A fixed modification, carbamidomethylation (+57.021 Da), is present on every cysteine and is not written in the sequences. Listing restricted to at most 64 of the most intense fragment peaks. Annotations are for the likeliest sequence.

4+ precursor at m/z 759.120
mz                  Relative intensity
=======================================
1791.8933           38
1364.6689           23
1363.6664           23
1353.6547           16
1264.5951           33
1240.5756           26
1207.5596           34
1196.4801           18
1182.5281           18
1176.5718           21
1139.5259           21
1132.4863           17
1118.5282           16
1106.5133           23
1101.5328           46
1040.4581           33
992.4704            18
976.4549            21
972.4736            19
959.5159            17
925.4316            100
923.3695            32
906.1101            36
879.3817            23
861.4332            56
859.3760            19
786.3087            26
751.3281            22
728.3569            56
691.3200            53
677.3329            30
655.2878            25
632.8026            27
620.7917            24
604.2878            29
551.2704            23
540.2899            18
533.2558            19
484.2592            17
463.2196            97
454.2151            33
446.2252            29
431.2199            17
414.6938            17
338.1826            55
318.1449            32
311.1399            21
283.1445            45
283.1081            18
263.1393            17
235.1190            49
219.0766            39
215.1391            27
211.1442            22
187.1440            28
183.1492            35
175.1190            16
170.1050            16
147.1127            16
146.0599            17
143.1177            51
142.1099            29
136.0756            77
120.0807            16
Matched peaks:
ion	m/z
y1	175.1190
y5	604.2878
y6	691.3200
y7(2+)	414.6938
y8	925.4316
y8(2+)	463.2196
y9	1040.4581
y10	1139.5259
y11	1240.5756
y11(2+)	620.7917
y12	1353.6547
y12(2+)	677.3329
y24(3+)	906.1101
b2	318.1449
y5-CH4SO	540.2899
y8-CH4SO	861.4332
y8-CH4SO(2+)	431.2199
y8-H2O(2+)	454.2151
y9-CH4SO	976.4549
y11-CH4SO	1176.5718
imm Y	136.0756
Top candidate: VW(+31.99)AGNARPEYLEYVITVDPHSPNM(+15.99)AR
Confidence: 0.35
Alternatives: -
Measured neutral mass: 3032.451 Da

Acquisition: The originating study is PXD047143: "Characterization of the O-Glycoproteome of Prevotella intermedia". The biological source of the sample is Prevotella intermedia ATCC 25611 = DSM 20706. The sample: strain: ATCC 25611. Digestion of the proteins employed trypsin. Measurements were performed with Orbitrap Fusion Lumos as the instrument.